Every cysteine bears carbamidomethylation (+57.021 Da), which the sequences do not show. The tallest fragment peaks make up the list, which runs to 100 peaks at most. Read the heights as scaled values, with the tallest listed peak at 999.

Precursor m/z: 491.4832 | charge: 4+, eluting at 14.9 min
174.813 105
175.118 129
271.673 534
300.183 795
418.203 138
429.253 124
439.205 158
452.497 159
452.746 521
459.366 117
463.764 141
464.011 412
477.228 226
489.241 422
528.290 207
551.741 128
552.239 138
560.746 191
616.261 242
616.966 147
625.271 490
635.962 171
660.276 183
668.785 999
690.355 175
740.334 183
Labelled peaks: y1 at 175.118; y3 at 418.203; y4 at 489.241; y6 at 740.334; y7^2 at 439.205; y9^2 at 560.746; y10^2 at 625.271; y11^2 at 668.785; b3 at 528.290; y9-18^2 at 551.741; y9-17^2 at 552.239; y10-18^2 at 616.261; y11-17^2 at 660.276
Peptide call: RK[+114.0429]EVSEENHNHANER (very strong)
Modified residues: a diglycine remnant of ubiquitin on K2
Formula: C77H123N31O30
Theoretical neutral mass: 1961.9052 Da
Mass error: -0.8 ppm
Bond coverage: 9 of 14
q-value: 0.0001
Taxon: Mus musculus

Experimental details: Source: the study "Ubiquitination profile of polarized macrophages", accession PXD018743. The sample under study is from Mus musculus. The protein sample was treated with trypsin for digestion. Peptides were fragmented with HCD and the spectra were recorded on Q Exactive.